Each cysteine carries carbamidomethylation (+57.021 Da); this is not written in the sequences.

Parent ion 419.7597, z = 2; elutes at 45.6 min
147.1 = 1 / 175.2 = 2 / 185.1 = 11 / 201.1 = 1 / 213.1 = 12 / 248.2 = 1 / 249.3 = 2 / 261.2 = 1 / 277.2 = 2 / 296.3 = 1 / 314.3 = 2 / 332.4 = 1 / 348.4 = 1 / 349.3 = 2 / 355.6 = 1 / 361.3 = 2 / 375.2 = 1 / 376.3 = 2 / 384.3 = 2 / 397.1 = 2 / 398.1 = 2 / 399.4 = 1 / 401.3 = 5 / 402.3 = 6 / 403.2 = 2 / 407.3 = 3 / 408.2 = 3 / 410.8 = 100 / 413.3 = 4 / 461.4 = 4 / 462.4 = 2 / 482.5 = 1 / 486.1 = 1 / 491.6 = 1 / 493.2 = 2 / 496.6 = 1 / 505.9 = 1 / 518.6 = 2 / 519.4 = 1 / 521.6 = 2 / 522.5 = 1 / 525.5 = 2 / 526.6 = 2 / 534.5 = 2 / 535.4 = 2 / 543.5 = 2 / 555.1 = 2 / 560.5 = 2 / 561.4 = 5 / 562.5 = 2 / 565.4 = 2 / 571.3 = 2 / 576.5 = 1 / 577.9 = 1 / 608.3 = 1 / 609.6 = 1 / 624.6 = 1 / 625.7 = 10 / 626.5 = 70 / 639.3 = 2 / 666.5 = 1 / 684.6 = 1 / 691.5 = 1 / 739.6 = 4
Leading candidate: VLTDAAIK(+8)
P(correct): 99%
Formula: C31[13C]6H67N7[15N]2O12
Precursor error: -0.3 ppm
Matched intensity: 64%
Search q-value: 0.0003
Observed mass: 837.505 Da
Fragment assignments: 410.8: precursor-18^2, 626.5: y6, 213.1: b2, 185.1: a2, 401.3: a4, 739.6: y7

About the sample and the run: Sample species: Staphylococcus aureus subsp. aureus str. Newman. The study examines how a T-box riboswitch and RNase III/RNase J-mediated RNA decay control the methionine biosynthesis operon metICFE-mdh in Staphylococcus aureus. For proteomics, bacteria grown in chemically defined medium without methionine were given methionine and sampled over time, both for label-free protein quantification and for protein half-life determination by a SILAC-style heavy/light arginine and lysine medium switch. Digestion protease: trypsin. Acquired with CID fragmentation. The fragment scans are low resolution (about ±0.5 m/z).